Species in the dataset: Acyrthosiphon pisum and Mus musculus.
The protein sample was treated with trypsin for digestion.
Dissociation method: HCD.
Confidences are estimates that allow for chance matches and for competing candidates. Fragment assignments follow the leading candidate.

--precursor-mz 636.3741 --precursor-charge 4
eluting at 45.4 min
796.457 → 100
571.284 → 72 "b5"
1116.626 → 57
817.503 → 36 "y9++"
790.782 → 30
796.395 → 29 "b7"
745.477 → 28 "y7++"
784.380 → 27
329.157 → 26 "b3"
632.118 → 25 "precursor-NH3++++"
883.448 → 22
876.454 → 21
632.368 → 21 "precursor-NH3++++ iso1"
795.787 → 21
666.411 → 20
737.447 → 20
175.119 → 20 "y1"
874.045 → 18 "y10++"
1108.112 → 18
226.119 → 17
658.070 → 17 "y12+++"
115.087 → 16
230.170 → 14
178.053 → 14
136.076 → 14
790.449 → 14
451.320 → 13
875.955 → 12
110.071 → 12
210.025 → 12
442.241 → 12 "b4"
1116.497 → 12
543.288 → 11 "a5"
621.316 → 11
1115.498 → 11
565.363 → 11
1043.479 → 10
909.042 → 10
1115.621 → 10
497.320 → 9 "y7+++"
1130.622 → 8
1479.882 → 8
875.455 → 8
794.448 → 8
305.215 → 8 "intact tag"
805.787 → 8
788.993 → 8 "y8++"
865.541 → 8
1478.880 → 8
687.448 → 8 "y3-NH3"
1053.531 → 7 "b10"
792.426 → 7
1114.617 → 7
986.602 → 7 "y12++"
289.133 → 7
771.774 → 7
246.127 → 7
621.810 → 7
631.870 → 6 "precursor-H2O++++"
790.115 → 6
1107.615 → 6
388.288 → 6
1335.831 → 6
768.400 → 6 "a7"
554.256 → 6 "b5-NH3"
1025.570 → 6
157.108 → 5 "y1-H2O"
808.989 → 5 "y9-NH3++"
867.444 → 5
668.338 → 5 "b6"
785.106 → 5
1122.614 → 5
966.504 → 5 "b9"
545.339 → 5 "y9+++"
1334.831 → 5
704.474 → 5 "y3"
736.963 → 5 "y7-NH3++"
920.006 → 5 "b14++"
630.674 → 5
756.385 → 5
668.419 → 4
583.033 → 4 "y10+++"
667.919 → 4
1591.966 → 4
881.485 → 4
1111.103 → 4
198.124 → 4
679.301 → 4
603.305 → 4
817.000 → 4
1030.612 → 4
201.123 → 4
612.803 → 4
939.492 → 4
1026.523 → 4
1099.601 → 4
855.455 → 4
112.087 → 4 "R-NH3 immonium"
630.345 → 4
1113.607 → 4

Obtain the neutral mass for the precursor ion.
Take the m/z, subtract 1.00728, multiply what remains by 4, and you get 2541.467 Da.

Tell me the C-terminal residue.
Arginine, written R.

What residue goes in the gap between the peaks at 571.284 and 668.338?
The two peaks differ by 97.054; this matches proline (P), residue mass 97.053.

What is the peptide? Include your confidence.
RGDLEPQLGSPQQK[+304.2071]PK[+304.2071]R (0.99)